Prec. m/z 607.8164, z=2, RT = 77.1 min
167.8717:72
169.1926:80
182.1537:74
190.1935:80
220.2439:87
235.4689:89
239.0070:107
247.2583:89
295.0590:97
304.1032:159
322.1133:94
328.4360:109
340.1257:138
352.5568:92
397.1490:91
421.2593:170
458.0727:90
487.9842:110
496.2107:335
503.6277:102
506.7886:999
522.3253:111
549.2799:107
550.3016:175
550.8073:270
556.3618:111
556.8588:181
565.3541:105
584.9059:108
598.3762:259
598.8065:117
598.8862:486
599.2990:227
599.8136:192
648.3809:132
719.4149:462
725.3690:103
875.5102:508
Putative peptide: DSHGVAQVRFV (prob. 99%)
Elemental formula: C53H83N17O16
Calculated monoisotopic mass: 1213.6204 Da
Error: -1.7 ppm
Explained intensity: 51%
Bonds covered: 8 of 10
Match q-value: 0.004
Protein match: Small ribosomal subunit protein uS15 (RPS13, P62277)
Organism: Homo sapiens
Residues the ladder does not order: Q7-V8, R9-F10
Peak labels:
167.8717:72 "?"
169.1926:80 "?"
182.1537:74 "?"
190.1935:80 "?"
220.2439:87 "?"
235.4689:89 "?"
239.0070:107 "?"
247.2583:89 "?"
295.0590:97 "?"
304.1032:159 "?"
322.1133:94 "b3-H2O"
328.4360:109 "?"
340.1257:138 "b3"
352.5568:92 "?"
397.1490:91 "b4"
421.2593:170 "y3"
458.0727:90 "?"
487.9842:110 "?"
496.2107:335 "b5"
503.6277:102 "?"
506.7886:999 "y9^2+"
522.3253:111 "?"
549.2799:107 "b10^2+"
550.3016:175 "y10^2+"
550.8073:270 "?"
556.3618:111 "?"
556.8588:181 "?"
565.3541:105 "?"
584.9059:108 "?"
598.3762:259 "?"
598.8065:117 "parent-H2O^2+"
598.8862:486 "?"
599.2990:227 "parent-NH3^2+"
599.8136:192 "?"
648.3809:132 "y5"
719.4149:462 "y6"
725.3690:103 "?"
875.5102:508 "y8"

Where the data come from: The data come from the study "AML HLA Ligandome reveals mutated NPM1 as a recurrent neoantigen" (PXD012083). Source species: Homo sapiens. Conditions of this sample: material: peripheral blood mononuclear cells; clinical group: acute myeloid leukemia; extract: HLA-bound peptides (immunoprecipitation). The peptides under study were measured in the absence of a protease digestion step. Fragment ions were generated by CID.